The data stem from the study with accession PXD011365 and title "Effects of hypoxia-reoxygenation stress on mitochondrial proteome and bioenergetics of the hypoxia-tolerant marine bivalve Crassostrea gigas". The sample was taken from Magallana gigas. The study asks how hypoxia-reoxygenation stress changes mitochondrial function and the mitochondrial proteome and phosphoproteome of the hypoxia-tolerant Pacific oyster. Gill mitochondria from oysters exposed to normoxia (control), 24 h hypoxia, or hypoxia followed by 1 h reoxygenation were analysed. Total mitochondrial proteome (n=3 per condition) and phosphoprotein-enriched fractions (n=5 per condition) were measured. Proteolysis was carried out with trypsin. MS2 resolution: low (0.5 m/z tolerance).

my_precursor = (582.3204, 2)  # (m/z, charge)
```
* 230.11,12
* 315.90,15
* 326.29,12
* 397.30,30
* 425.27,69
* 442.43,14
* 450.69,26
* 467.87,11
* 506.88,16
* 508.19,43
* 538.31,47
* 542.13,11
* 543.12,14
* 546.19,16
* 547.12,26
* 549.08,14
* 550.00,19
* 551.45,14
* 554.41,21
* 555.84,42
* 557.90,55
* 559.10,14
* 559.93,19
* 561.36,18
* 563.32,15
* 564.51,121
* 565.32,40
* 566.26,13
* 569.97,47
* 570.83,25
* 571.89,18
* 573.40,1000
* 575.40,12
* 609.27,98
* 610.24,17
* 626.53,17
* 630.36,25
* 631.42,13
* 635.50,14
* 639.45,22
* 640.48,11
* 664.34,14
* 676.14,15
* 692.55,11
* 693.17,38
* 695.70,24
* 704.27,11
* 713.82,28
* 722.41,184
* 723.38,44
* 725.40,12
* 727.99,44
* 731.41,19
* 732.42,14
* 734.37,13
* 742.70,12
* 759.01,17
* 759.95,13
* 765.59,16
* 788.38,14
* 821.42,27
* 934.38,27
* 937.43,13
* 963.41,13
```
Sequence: QTLVLTTEMK
Conf.: high, 99%
Alternatives: -
Mass error: -0.4 ppm
Bonds covered: 5 of 9
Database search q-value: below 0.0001
Order not fixed by the main ion series: Q1-T2, T7-K10
Interpreted peaks: b4-17 (425.27), y4 (508.19), b5-17 (538.31), precursor-18^2+ (573.40), y5 (609.27), y5 iso1 (610.24), b6-17 (639.45), b6-17 iso1 (640.48), y6 (722.41), y6 iso1 (723.38), y7 (821.42), y8 (934.38)